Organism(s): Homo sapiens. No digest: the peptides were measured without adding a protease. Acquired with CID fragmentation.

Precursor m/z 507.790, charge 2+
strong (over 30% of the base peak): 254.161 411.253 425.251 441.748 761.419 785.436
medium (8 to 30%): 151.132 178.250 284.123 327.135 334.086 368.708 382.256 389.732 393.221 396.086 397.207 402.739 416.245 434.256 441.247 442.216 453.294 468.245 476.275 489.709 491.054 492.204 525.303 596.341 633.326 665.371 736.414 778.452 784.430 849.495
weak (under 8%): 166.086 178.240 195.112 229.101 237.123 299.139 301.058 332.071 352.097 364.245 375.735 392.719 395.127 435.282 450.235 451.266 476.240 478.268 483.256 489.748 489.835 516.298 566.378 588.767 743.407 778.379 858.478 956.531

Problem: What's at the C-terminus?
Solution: Residue: phenylalanine (F).

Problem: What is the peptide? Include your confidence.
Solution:
  RPKPGELAF	very strong, 99%

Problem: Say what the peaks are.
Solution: 166.09 is y1, 237.12 is y2, 254.16 is b2, 284.12 is internal PGE, 364.25 is b3-H2O, 382.26 is b3, 389.73 is b7 2+, 397.21 is internal PGEL, 416.25 is b8-H2O 2+, 425.25 is b8 2+, 468.25 is internal PGELA, 633.33 is y6, 665.37 is b6, 743.41 is y7-H2O, 761.42 is y7, 778.45 is b7, 849.50 is b8, 858.48 is y8

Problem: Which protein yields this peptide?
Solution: Megakaryocyte-associated tyrosine-protein kinase (MATK, P42679), residues 61 to 69.